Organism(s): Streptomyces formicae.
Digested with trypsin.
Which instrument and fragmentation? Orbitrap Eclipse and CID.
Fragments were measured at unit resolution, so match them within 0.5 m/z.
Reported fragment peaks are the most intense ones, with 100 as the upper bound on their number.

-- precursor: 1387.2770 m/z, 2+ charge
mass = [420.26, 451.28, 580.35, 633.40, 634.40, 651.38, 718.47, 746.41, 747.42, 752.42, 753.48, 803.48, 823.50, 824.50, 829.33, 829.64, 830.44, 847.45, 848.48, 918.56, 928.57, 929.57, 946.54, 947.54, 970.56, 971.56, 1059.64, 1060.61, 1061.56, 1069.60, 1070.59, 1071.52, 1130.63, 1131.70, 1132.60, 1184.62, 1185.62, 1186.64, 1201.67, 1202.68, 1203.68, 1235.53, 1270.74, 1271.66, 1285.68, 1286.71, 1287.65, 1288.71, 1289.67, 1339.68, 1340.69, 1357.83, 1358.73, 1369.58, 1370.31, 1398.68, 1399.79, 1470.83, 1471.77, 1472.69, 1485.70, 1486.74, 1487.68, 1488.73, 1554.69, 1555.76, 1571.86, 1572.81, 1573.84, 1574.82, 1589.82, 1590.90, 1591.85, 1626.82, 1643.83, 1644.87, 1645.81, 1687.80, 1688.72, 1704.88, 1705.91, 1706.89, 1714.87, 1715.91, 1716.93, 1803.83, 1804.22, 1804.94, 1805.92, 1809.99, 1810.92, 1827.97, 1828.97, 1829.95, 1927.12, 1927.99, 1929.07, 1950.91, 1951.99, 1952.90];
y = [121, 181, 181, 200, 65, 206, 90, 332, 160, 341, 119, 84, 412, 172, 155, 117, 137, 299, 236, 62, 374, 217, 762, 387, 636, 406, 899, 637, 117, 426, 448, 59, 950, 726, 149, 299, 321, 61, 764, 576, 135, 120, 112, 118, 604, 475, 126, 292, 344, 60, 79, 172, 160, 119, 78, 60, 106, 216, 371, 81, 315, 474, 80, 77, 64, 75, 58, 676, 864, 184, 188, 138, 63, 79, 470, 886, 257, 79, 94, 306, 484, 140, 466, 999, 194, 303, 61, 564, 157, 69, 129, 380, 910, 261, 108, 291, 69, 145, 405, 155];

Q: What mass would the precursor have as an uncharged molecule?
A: Neutral mass = 2 × (m/z − 1.00728) = 2772.539 Da.

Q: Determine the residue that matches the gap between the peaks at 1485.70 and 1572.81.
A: A gap of 87.11 fits serine (S), residue mass 87.03.

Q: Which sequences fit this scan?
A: [TMTpro]-DVNLTVLAASSLTDVFATAEK[TMTpro]
Est. probability: 99%

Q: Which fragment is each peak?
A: b1 at 420.26; y1 at 451.28; y2 at 580.35; b3 or y3-H2O at 633.40; y3 at 651.38; a4 at 718.47; b4 at 746.41; b4 M+1 at 747.42; y4 at 752.42; y4 M+1 at 753.48; y5 at 823.50; y5 M+1 at 824.50; b5-H2O at 829.33; b5 at 847.45; a6 at 918.56; b6-H2O at 928.57; b6 at 946.54; b6 M+1 at 947.54; y6 at 970.56; y6 M+1 at 971.56; b7 at 1059.64; b7 M+1 at 1060.61; y7 at 1069.60; b8 at 1130.63; b8 M+1 at 1131.70; y8 or b9-NH3 at 1184.62; b9 at 1201.67; b9 M+1 at 1202.68; b10-H2O at 1270.74; b10-NH3 at 1271.66; y9 at 1285.68; y9 M+1 at 1286.71; b10 at 1288.71; b11-H2O at 1357.83; y10 at 1398.68; b12-H2O at 1470.83; b12-NH3 at 1471.77; b12-NH3 M+1 at 1472.69; y11 at 1485.70; y12-H2O at 1554.69; y12-NH3 at 1555.76; b13-H2O at 1571.86; y12 at 1572.81; b13 at 1589.82; b13 M+1 at 1590.90; y13-NH3 at 1626.82; y13 at 1643.83; b14-NH3 at 1687.80; b14-NH3 M+1 at 1688.72; b14 at 1704.88; y14 at 1714.87; y15-H2O at 1809.99; y15-NH3 at 1810.92; y15 at 1827.97; y16 at 1927.12; b16 at 1950.91

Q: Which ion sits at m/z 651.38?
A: m/z 651.38 represents y3, namely the last 3 residues (AEK), charge 1+.

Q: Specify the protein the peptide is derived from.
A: Molybdenum ABC transporter, periplasmic molybdenum-binding protein ModA (KY5_2512c, A0A291Q6W7), residues 45 to 65.

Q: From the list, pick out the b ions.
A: b1, b4, b5, b6, b7, b8, b9, b10, b13, b14 and b16.

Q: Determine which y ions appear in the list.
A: y1, y2, y3, y4, y5, y6, y7, y9, y10, y11, y12, y13, y14, y15 and y16.